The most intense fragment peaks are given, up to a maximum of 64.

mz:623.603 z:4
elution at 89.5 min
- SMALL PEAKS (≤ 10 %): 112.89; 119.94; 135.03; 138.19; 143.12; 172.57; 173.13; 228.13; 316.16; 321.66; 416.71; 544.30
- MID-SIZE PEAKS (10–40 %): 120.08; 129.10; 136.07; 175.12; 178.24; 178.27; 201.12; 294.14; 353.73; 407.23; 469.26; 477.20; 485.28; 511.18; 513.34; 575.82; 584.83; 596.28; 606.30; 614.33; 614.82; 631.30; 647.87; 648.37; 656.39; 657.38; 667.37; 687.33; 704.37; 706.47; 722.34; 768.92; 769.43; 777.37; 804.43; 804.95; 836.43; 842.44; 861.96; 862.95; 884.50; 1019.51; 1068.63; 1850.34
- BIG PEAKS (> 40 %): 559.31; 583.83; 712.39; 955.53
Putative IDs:
#1 KTLLEAIDAIEQPSRPTDKPLR [highly likely]
Share of listed intensity explained: 37% | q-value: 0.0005 | Observed mass: 2490.383 Da | Order not shown by the fragments: K1-A6, P13-D18, K19-L21
Annotated peaks: y1 (175.12); y4 (513.34); y10²⁺ (583.83); y11²⁺ (647.87); y12²⁺ (712.39); y13²⁺ (768.92); y14²⁺ (804.43); y15²⁺ (861.96); b6 (656.39); b8 (884.50); b9 (955.53); b10 (1068.63); b9-H2O²⁺ (469.26); y11²⁺ M+1 (648.37)

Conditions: Conditions of this sample: organism: Saccharomyces cerevisiae. Cleavage enzyme: trypsin. Peptides were fragmented with HCD.